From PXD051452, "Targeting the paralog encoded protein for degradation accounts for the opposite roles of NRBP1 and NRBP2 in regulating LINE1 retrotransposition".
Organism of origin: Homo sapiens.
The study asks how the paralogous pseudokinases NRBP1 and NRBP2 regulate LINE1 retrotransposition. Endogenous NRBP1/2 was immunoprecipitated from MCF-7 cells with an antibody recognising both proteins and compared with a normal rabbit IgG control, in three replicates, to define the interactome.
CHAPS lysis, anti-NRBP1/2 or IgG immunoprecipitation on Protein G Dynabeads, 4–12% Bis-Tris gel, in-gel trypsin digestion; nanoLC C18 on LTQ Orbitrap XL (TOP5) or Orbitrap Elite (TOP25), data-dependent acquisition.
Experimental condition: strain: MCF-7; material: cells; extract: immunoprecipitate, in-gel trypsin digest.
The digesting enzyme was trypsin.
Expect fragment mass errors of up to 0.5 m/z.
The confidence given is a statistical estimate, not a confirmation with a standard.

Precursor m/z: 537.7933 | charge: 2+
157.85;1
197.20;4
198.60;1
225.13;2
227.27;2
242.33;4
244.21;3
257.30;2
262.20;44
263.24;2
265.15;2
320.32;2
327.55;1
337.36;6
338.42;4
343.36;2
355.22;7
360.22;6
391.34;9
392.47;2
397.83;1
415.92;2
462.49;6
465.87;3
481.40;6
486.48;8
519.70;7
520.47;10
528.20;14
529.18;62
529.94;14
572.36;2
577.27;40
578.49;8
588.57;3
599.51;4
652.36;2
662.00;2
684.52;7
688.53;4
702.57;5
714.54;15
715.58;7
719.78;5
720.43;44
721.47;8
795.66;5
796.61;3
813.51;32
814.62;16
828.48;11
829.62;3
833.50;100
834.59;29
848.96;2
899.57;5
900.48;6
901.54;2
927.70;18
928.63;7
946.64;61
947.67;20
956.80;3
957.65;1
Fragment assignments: {"b2-NH3": 225.13, "b2": 242.33, "y2-H2O": 244.21, "y2": 262.20, "b3-H2O": 337.36, "b3": 355.22, "y3": 391.34, "y3+i": 392.47, "b4-NH3": 481.40, "y4": 520.47, "parent-H2O²⁺": 529.18, "y5": 577.27, "b6": 684.52, "y6": 720.43, "y6+i": 721.47, "b7-H2O": 795.66, "b7": 813.51, "b7+i": 814.62, "y7": 833.50, "y7+i": 834.59, "b8": 900.48, "b8+i": 901.54, "y8": 946.64, "y8+i": 947.67}
Leading candidate: KLLE(me)GEESR - highly likely
Matched intensity: 73%
Residues the ladder does not order: none